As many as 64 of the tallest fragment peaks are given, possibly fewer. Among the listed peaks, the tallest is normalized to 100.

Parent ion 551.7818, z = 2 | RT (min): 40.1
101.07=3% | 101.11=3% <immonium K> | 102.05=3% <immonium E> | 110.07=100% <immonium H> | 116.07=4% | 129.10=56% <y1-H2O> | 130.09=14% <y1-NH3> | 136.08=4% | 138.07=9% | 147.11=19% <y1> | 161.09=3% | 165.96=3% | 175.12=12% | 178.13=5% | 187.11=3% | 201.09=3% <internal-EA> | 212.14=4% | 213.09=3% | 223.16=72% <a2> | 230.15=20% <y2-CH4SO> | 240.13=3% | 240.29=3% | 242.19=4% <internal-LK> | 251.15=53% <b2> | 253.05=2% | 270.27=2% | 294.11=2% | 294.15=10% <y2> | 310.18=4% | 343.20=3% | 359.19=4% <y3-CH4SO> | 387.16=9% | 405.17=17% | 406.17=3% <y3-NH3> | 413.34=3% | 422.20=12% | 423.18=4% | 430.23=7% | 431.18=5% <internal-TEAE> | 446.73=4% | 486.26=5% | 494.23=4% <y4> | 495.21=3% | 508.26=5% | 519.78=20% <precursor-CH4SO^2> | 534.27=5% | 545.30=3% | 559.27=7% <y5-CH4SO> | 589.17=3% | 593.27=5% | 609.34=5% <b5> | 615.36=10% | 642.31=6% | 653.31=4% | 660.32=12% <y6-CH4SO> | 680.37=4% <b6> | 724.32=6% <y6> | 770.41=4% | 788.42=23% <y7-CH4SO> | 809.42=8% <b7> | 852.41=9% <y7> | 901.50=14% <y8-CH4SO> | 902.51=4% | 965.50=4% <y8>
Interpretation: HLKTEAEM(ox)K
Conf.: very strong, 99%
Modifications: oxidation on M8
Formula: C46H79N13O16S
Monoisotopic mass: 1101.5488 Da
Mass error: +0.2 ppm
Share of listed intensity explained: 72%
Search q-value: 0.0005

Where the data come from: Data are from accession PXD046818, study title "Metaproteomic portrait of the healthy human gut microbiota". Re-analysis of ten public label-free fecal metaproteomics datasets from healthy adults across several countries, aiming to define core and variable gut microbial functions and taxon contributions to metabolic pathways. Results are rank-based or averaged across datasets because preparation and analytical methods differ. Conditions of this sample: organism: human gut metagenome; material: feces; clinical group: healthy. The peptides come from proteins digested with trypsin. The instrument was orbitrap, and the fragmentation method was HCD.